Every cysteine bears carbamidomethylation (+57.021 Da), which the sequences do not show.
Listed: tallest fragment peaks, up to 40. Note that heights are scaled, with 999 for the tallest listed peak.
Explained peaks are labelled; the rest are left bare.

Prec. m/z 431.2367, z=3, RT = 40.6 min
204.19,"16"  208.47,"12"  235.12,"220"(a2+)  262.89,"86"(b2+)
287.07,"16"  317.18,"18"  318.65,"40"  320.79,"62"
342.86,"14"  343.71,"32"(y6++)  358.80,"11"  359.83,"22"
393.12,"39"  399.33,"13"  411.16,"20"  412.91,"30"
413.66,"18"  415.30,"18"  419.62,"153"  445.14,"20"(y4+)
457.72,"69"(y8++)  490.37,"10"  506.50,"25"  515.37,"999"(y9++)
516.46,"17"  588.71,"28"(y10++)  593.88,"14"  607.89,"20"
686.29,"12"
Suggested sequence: DFDEVLKQLGK
ID confidence: 99%
Modifications: none
Chemical formula: C58H94N14O19
Theoretical neutral mass: 1290.6820 Da
Intensity explained: 71%
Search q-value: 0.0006
Protein match: Large ribosomal subunit protein bL25 (rplY, A0A2T5IE17)
Location: 45-55
Precursor neutral mass: 1290.688 Da
Order taken from the database: E4-V5, L6-K7, Q8-K11

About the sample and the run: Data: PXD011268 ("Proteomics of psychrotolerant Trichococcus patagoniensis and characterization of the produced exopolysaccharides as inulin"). Sample source (organism): Trichococcus patagoniensis. Recorded for this sample: strain: DSM 18806T; material: cells; treatment: growth at 0 °C; extract: French press lysate, in-gel tryptic digest; fraction: gel slice c. The protease here was trypsin. Acquisition details: instrument LTQ Orbitrap, fragmentation CID. Low-resolution MS/MS; allow 0.5 m/z on fragment masses.